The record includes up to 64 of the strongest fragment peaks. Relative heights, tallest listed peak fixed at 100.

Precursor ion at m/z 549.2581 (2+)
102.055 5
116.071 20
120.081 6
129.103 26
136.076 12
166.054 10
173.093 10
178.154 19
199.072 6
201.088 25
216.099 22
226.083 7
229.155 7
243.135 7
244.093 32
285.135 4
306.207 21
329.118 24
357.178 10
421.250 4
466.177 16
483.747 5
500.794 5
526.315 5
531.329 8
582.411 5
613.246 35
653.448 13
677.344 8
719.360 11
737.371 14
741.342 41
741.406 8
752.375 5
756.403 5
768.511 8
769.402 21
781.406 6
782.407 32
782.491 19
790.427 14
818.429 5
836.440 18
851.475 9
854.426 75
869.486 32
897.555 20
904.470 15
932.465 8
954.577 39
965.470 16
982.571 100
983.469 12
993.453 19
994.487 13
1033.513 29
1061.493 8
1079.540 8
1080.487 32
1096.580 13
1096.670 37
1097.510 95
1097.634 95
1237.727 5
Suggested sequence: NELKFHYM[+15.9949], probability 99%
Mods: oxidation on M8
Chemical formula: C50H72N12O14S
Calculated monoisotopic mass: 1096.5012 Da
Matched intensity: 38%
Cleavages seen: 7 of 7
From protein: Trafficking protein particle complex subunit 2-like protein (TRAPPC2L, Q9UL33)
Location: 24-31
Order not fixed by the main ion series: none
Assigned peaks: Imm-E at 102.055 | Imm-F at 120.081 | Imm-Y at 136.076 | y1 at 166.054 | a2 at 216.099 | b2-H2O at 226.083 | b2 at 244.093 | y2 at 329.118 | b3 at 357.178 | y3 at 466.177 | internal LKFH at 526.315 | y4 at 613.246 | y5-CH4SO at 677.344 | y5 at 741.342 | a6 at 741.406 | b6-NH3 at 752.375 | b6 at 769.402 | y6-CH4SO at 790.427 | y6 at 854.426 | a7 at 904.470 | b7 at 932.465 | y7 at 983.469 | precursor at 1097.510

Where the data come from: The sample was sourced from Homo sapiens. Conditions of this sample: strain: HCT116; material: colon cancer cells. These are peptides measured without any protease digest. The experiment used Orbitrap Fusion Lumos as its mass spectrometer.